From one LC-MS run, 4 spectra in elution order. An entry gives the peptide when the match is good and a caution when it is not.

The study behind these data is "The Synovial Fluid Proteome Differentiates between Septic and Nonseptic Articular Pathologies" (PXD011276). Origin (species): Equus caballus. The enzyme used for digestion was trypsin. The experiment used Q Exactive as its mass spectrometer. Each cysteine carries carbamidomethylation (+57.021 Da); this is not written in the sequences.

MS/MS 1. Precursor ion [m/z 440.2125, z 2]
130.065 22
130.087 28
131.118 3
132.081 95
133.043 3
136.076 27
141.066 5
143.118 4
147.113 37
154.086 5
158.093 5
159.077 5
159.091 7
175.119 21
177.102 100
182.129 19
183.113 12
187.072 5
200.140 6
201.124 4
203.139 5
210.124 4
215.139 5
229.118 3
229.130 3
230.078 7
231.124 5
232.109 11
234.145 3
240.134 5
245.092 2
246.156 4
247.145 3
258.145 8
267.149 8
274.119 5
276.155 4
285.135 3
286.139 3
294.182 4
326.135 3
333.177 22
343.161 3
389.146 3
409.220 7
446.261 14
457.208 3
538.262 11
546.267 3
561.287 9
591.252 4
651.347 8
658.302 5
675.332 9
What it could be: no reliable match

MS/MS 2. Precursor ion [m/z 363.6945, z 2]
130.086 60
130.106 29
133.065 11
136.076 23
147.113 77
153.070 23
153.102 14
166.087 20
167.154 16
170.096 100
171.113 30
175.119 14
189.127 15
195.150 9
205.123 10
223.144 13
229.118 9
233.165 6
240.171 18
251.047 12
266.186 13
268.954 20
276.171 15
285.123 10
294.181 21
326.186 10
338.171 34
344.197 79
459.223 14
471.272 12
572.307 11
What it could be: none found

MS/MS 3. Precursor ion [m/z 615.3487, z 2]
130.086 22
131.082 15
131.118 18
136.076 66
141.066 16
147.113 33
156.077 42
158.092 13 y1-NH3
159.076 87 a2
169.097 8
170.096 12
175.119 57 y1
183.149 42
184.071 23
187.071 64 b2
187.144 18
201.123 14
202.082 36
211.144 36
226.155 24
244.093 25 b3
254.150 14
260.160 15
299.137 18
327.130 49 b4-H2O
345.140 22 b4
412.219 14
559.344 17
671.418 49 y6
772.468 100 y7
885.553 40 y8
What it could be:
1) DAGTITGLNVLR	0.95
Calculated monoisotopic mass: 1228.6776 Da
Precursor mass error: +4.3 ppm
Residues the ladder does not order: D1-A2, G7-L11

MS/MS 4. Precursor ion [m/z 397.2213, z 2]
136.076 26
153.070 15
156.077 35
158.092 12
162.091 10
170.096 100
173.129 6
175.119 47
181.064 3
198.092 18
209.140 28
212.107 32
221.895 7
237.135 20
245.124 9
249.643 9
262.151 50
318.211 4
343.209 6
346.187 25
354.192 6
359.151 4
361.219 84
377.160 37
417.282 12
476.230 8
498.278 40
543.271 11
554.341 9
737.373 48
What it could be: unidentified